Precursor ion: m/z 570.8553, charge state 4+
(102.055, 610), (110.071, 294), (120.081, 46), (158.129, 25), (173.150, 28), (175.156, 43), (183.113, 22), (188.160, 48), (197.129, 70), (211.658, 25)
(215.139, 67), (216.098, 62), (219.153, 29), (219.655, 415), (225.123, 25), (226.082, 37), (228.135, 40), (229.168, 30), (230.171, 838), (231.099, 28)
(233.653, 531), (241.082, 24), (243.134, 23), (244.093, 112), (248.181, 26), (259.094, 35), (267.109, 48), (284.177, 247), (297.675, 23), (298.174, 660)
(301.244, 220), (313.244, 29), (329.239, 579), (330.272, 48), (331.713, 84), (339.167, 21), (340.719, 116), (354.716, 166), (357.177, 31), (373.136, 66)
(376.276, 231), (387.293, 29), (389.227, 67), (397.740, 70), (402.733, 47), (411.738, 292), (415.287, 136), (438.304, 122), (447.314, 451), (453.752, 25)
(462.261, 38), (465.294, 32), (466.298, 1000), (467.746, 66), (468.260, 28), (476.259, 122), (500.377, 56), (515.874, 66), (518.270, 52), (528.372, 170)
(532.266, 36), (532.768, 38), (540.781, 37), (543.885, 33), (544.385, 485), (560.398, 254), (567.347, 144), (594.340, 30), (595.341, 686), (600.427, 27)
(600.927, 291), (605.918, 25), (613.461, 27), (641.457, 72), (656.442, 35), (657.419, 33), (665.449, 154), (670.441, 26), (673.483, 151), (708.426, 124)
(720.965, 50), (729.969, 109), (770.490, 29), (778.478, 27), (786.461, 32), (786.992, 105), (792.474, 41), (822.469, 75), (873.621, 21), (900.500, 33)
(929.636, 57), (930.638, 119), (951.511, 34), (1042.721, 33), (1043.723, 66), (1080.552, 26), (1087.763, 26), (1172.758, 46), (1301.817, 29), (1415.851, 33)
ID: (+229.16)-VHELNEEIGK(+229.16)LLAK(+229.16) (prob. 0.99)
Modified residues: a TMT 6/10/11-plex tag on the N-terminus, a TMT 6/10/11-plex tag on K10 and a TMT 6/10/11-plex tag on K14
Monoisotopic mass: 2279.3822 Da
Backbone bonds with an ion: 13 of 13
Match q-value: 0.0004
Measured neutral mass: 2279.392 Da
Order not fixed by the main ion series: none
Assignments:
102.055 → imm. E
110.071 → imm. H
215.139 → internal-EL-28
216.098 → internal-NE-28
225.123 → internal-EL-18
226.082 → internal-NE-18
228.135 → internal-LN
230.171 → cleaved tag
231.099 → internal-EE-28
233.653 → b(2)(2+)
241.082 → internal-EE-18
243.134 → internal-EL
244.093 → internal-NE
259.094 → internal-EE
267.109 → internal-HE
298.174 → b(3)(2+)
301.244 → a(1)
329.239 → b(1)
339.167 → internal-ELN-18
354.716 → b(4)(2+)
357.177 → internal-ELN
373.136 → internal-NEE
376.276 → y(1)
387.293 → internal-GK(+229.16)-28
402.733 → b(5)-18(2+)
411.738 → b(5)(2+)
415.287 → internal-GK(+229.16)
438.304 → a(2)
447.314 → y(2)
466.298 → b(2)
467.746 → b(6)-17(2+)
476.259 → b(6)(2+)
515.874 → y(5)(2+)
528.372 → internal-IGK(+229.16)
532.266 → b(7)-17(2+)
532.768 → b(7)-17(2+) iso1
540.781 → b(7)(2+)
544.385 → y(6)(2+)
560.398 → y(3)
567.347 → a(3)
595.341 → b(3)
600.927 → y(7)(2+)
641.457 → internal-IGK(+229.16)L
657.419 → internal-EIGK(+229.16)
665.449 → y(8)(2+)
673.483 → y(4)
708.426 → b(4)
720.965 → y(9)-18(2+)
729.969 → y(9)(2+)
778.478 → y(10)-17(2+)
786.992 → y(10)(2+)
822.469 → b(5)
951.511 → b(6)
1080.552 → b(7)
1087.763 → y(6)

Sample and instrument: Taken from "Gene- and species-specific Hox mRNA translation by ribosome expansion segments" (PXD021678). Sample from Mus musculus. The protein sample was treated with trypsin for digestion. MS instrument: LTQ Orbitrap Elite | fragmentation: HCD.